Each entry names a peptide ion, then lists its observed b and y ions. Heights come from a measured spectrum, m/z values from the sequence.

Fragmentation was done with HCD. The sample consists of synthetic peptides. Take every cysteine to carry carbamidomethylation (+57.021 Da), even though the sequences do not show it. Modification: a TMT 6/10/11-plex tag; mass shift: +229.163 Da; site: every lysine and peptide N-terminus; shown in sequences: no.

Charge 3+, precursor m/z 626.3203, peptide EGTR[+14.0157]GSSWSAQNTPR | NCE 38
175.119, 35 y_1;
272.172, 54 y_2;
344.203, 17 b_4++;
359.213, 23 b_1;
372.714, 5 b_5++;
373.219, 17 y_3;
416.234, 17 b_2;
459.746, 11 b_7++;
487.262, 25 y_4;
517.282, 25 b_3;
552.785, 19 b_8++;
596.301, 50 b_9++;
615.321, 36 y_5;
631.820, 58 b_10++;
686.358, 43 y_6;
695.849, 100 b_11++;
731.363, 8 y_13++;
752.871, 76 b_12++;
759.874, 34 y_14++;
773.390, 100 y_7;
803.395, 24 b_13++;
959.469, 24 y_8;
1046.501, 13 y_9;
1133.533, 10 y_10;
1190.555, 20 y_11

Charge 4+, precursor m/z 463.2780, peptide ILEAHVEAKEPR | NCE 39
175.119, 23 y_1;
272.172, 100 y_2;
343.254, 32 b_1;
379.740, 1 y_4++;
397.242, 24 b_5++;
398.898, 12 y_8+++;
401.214, 2 y_3;
415.258, 15 y_5++;
422.577, 2 y_9+++;
446.776, 3 b_6++;
456.338, 29 b_2;
479.780, 41 y_6++;
483.966, 4 b_9+++;
511.298, 6 b_7++;
526.980, 5 b_10+++;
529.314, 61 y_7++;
546.816, 2 b_8++;
585.381, 70 b_3;
597.843, 9 y_8++;
633.362, 4 y_9++;
656.418, 57 b_4;
697.883, 2 y_10++;
754.425, 2 y_11++;
758.472, 4 y_4;
793.477, 3 b_5;
829.509, 1 y_5;
958.552, 2 y_6

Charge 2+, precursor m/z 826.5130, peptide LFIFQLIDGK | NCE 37
343.254, 35 b_1;
376.276, 8 y_1;
433.297, 100 y_2;
490.323, 45 b_2;
548.324, 50 y_3;
603.407, 33 b_3;
661.408, 17 y_4;
750.475, 17 b_4;
774.492, 11 y_5;
878.534, 27 b_5;
902.551, 6 y_6;
991.618, 17 b_6;
1049.619, 11 y_7;
1104.702, 8 b_7;
1162.703, 4 y_8;
1219.729, 11 b_8;
1309.772, 4 y_9

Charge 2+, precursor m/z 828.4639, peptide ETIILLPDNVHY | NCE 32
319.140, 56 y_2;
359.213, 5 b_1;
418.208, 4 y_3;
460.260, 6 b_2;
532.251, 5 y_4;
573.345, 18 b_3;
647.278, 1 y_5;
686.429, 38 b_4;
737.927, 18 b_11++;
744.331, 21 y_6;
799.513, 74 b_5;
857.415, 5 y_7;
912.597, 100 b_6;
970.499, 3 y_8;
1083.583, 2 y_9;
1124.676, 8 b_8;
1238.719, 14 b_9;
1297.715, 2 y_11;
1337.788, 24 b_10

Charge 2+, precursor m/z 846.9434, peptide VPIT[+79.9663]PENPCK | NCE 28
329.239, 100 b_1;
376.276, 15 y_1;
426.291, 3 b_2;
487.252, 3 y_6++;
536.306, 2 y_2;
539.375, 10 b_3;
633.359, 38 y_3;
682.828, 20 y_9++;
747.402, 17 y_4;
876.445, 2 y_5;
946.485, 3 b_6;
973.497, 83 y_6;
1060.528, 4 b_7;
1364.648, 15 y_9

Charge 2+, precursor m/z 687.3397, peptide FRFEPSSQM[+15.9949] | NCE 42
166.053, 48 y_1;
294.112, 5 y_2;
377.239, 21 b_1;
405.229, 100 b_4++;
453.755, 34 b_5++;
497.271, 31 b_6++;
533.340, 21 b_2;
540.787, 40 b_7++;
565.229, 6 y_5;
604.817, 29 b_8++;
680.408, 8 b_3;
809.451, 34 b_4;
906.503, 4 b_5;
993.536, 12 b_6;
1080.568, 16 b_7

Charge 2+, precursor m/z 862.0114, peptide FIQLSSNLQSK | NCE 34
376.276, 34 y_1;
377.239, 100 b_1;
463.308, 46 y_2;
490.323, 51 b_2;
591.366, 25 y_3;
618.381, 51 b_3;
704.450, 12 y_4;
731.465, 21 b_4;
818.497, 18 b_5;
905.529, 15 b_6;
992.557, 21 y_7;
1019.572, 8 b_7;
1105.641, 12 y_8;
1132.656, 5 b_8;
1233.700, 8 y_9;
1260.715, 3 b_9;
1346.784, 4 y_10

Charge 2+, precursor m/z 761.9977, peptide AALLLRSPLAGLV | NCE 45
118.086, 3 y_1;
231.170, 8 y_2;
301.207, 51 b_1;
359.229, 1 y_4;
372.244, 56 b_2;
434.303, 24 b_6++;
477.819, 5 b_7++;
485.328, 84 b_3;
526.345, 3 b_8++;
569.366, 9 y_6;
576.379, 1 y_11++;
582.887, 9 b_9++;
598.413, 100 b_4;
618.406, 7 b_10++;
646.916, 12 b_11++;
656.398, 2 y_7;
703.458, 3 b_12++;
711.497, 34 b_5;
812.499, 6 y_8;
867.598, 2 b_6;
925.583, 6 y_9;
1038.667, 8 y_10;
1151.751, 5 y_11;
1222.788, 12 y_12;
1292.825, 2 b_11

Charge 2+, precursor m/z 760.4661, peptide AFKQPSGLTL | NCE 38
132.102, 2 y_1;
233.150, 13 y_2;
301.207, 22 b_1;
448.276, 11 b_2;
515.826, 4 b_5++;
559.342, 39 b_6++;
587.340, 19 y_6;
587.853, 100 b_7++;
644.395, 74 b_8++;
694.919, 42 b_9++;
715.398, 2 y_7;
805.534, 13 b_3;
933.592, 20 b_4;
1030.645, 1 b_5;
1072.656, 5 y_8;
1117.677, 2 b_6;
1174.698, 4 b_7;
1219.725, 7 y_9;
1287.782, 2 b_8

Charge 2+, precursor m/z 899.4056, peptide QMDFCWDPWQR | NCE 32
175.119, 7 y_1;
358.229, 9 b_1;
489.269, 4 b_2;
586.310, 100 y_4;
604.296, 16 b_3;
751.365, 3 b_4;
911.395, 5 b_5;
1047.447, 1 y_7;
1097.475, 2 b_6;
1194.515, 6 y_8;
1212.502, 39 b_7;
1309.554, 1 b_8;
1440.582, 2 y_10

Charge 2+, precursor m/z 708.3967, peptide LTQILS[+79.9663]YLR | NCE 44
175.119, 99 y_1;
288.203, 10 y_2;
343.254, 60 b_1;
444.302, 34 b_2;
451.266, 11 y_3;
572.361, 100 b_3;
685.445, 55 b_4;
798.529, 11 b_5

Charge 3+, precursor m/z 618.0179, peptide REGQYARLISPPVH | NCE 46
156.077, 100 y_1;
193.639, 1 b_1++;
255.145, 1 y_2;
350.701, 2 b_4++;
352.198, 2 y_3;
386.271, 5 b_1;
432.232, 4 b_5++;
449.251, 3 y_4;
467.751, 5 b_6++;
515.314, 1 b_2;
545.801, 13 b_7++;
572.335, 6 b_3;
602.343, 5 b_8++;
658.885, 3 b_9++;
700.394, 1 b_4;
702.401, 2 b_10++;
799.454, 2 b_12++;
863.457, 1 b_5;
934.494, 3 b_6